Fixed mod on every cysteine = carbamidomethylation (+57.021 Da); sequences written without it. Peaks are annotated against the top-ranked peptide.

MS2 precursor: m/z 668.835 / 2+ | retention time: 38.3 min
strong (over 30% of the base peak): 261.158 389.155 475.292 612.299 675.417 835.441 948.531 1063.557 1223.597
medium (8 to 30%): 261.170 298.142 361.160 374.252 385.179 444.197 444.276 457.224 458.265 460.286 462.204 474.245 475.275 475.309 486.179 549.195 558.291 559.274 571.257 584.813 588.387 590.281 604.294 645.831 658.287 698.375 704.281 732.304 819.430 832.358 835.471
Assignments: y2 +NK = 261.158, y4 +TL = 475.292, y5 +I = 588.387, y6 +S = 675.417, y7 +C = 835.441, y8 +L = 948.531, y9 +D = 1063.557, y10 +C = 1223.597, y10++ = 612.299, b3 +LCD = 389.155, y4-NH3 = 458.265, a3 = 361.160, int(CSIT) = 462.204, int(LCSI) = 474.245
Candidates, best first:
1) LCDLCSITLNK [confident, 99%]
PTMs: only the fixed ones | Calculated monoisotopic mass: 1335.6527 Da | Matched intensity: 65% | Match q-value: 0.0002 | Measured neutral mass: 1335.655 Da | Residues whose order the peaks leave open: T8-L9, N10-K11

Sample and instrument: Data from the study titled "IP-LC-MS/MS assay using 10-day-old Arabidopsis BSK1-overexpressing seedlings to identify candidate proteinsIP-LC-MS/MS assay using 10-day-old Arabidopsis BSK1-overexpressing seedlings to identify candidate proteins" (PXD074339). The sample originates from Arabidopsis thaliana. Enzyme used for proteolysis: trypsin. Instrument and fragmentation method: timsTOF Pro, CID.